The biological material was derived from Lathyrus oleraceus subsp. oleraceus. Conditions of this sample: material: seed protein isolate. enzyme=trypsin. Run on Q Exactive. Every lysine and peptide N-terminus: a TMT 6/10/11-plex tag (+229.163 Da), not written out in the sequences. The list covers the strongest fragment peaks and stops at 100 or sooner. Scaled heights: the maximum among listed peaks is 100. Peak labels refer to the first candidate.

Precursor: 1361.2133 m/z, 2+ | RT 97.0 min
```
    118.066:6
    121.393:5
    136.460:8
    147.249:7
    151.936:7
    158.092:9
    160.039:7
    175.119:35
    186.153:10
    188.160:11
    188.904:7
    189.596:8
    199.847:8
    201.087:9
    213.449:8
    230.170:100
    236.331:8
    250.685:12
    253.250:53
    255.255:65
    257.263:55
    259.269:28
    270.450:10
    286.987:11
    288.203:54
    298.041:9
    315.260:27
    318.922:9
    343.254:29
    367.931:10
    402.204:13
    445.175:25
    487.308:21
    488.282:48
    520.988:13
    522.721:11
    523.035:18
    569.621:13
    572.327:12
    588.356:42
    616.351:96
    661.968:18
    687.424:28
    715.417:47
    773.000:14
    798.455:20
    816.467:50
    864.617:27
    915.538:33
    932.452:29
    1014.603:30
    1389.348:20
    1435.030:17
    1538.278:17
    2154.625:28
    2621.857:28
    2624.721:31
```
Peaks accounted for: 175.119 y1 +R | 288.203 y2 +I | 488.282 y4 +AE | 932.452 y8 | 343.254 b1 +I | 487.308 b3 +GS | 616.351 b4 +E | 715.417 b5 +V | 816.467 b6 +T | 915.538 b7 +V | 1014.603 b8 +V | 158.092 y1-NH3 | 798.455 b6-H2O | 315.260 a1 | 588.356 a4 | 687.424 a5 | 445.175 internal PTMD | 230.170 cleaved tag
Proposed peptide: IGSEVTVVEFASEIVPTMDAEIR, 99%
Modified residues: only the fixed ones
Molecular formula: C117[13C]4H198N27[15N]O40S
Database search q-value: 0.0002
Protein match: Dihydrolipoyl dehydrogenase, mitochondrial (LPD, P31023)
Taxon: Pisum sativum
Observed mass: 2720.412 Da
Order not fixed by the main ion series: G2-S3, E9-V15, P16-D19, A20-E21